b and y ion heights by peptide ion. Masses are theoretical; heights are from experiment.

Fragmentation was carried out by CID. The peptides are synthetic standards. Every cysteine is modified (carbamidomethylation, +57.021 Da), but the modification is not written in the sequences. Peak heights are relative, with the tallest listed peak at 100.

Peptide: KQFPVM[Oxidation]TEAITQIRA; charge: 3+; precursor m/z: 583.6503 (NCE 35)
695.855 100% b12^2
752.397 68% b13^2
359.240 56% y3
524.760 55% b9^2
631.826 47% b11^2
575.300 40% y10^2
489.242 38% b8^2
487.299 36% y4
588.346 34% y5
701.430 29% y6
772.468 28% y7
246.156 18% y2
404.229 17% b3
673.361 15% y12^2
830.448 13% b14^2
747.386 11% b6
501.783 10% y9^2
1048.513 10% b9
374.197 9% b6^2
600.350 8% b5
294.677 8% y5^2
351.219 7% y6^2
977.476 6% b8
810.924 5% y14^2
451.259 5% y8^2
1002.558 4% y9
386.737 4% y7^2
1161.597 4% b10
746.895 3% y13^2
901.510 3% y8
424.720 3% b7^2
848.433 3% b7
244.153 2% y4^2
257.161 1% b2
251.145 1% b4^2
1262.645 1% b11
180.124 1% y3^2
1149.593 1% y10
1390.703 1% b12

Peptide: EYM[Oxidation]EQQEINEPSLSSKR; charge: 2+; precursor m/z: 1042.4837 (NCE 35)
774.447 100% y7
1017.532 50% y9
1130.616 22% y10
903.489 21% y8
1259.659 18% y11
896.431 17% y15^2
1310.521 14% b10
954.351 11% b7
1387.718 10% y12
477.278 9% y4
825.308 8% b6
977.962 8% y16^2
758.392 6% y13^2
1067.435 6% b8
1515.776 4% y13
590.362 4% y5
697.250 4% b5
390.246 3% y3
955.428 3% b16^2
1644.819 3% y14
1181.478 3% b9
440.149 2% b3
677.394 2% y6
569.191 2% b4
1791.854 1% y15
452.248 1% y8^2
293.113 1% b2
303.214 1% y2
630.333 1% y11^2

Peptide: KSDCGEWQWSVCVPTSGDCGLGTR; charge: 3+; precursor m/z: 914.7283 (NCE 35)
1120.446 100% b19^2
1120.505 100% y11
811.840 35% b13^2
560.756 31% y11^2
835.373 15% y8
1622.673 13% b13
922.405 11% y9
1205.499 11% b21^2
762.306 11% b12^2
876.396 10% y16^2
954.406 10% b16^2
863.335 9% b7
1379.604 9% y13
940.425 8% y17^2
663.324 8% y6
1363.574 7% b11
991.394 7% b8
1219.574 7% y12
1023.452 7% y10
982.917 7% b17^2
677.256 6% b6
1177.473 6% b9
739.840 6% y14^2
610.290 5% y12^2
1033.465 4% y18^2
682.290 4% b11^2
778.351 4% y7
1040.430 4% b18^2
783.356 4% y15^2
333.188 4% y3
860.366 3% b14^2
1264.505 3% b10
1206.512 3% y21^2
503.294 2% y5
690.306 2% y13^2
1284.533 2% b23^2
1148.956 2% b20^2
1523.604 2% b12
446.272 2% y4
589.240 2% b9^2
512.230 2% y10^2
496.201 1% b8^2
491.192 1% b4
1478.673 1% y14
632.756 1% b10^2
1565.705 1% y15
331.161 1% b3
418.190 1% y8^2
1126.497 1% y20^2
548.213 1% b5
332.166 1% y6^2
339.132 1% b6^2
276.167 1% y2
432.171 1% b7^2
274.610 1% b5^2
1964.827 1% b17

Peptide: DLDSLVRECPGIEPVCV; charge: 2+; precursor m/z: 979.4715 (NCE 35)
1355.662 100% b12
1484.705 83% b13
1088.504 77% b9
870.439 72% y8
474.238 41% y4
603.281 36% y5
920.932 27% b16^2
1315.613 18% y11
928.473 17% b8
1680.826 14% b15
1030.470 14% y9
799.431 11% b7
1159.512 7% y10
377.185 5% y3
1414.682 5% y12
643.330 5% b6
840.917 4% b15^2
278.117 4% y2
1242.578 3% b11
544.261 2% b5
1185.557 2% b10
807.903 2% y14^2
742.856 2% b13^2
773.386 2% y7
716.365 2% y6
791.383 1% b14^2
865.416 1% y15^2
593.282 1% b10^2
678.335 1% b12^2
1527.766 1% y13
621.793 1% b11^2
764.387 1% y13^2
431.177 1% b4
707.844 1% y12^2
344.145 1% b3
1614.798 1% y14
1581.758 1% b14
1729.825 1% y15
658.310 1% y11^2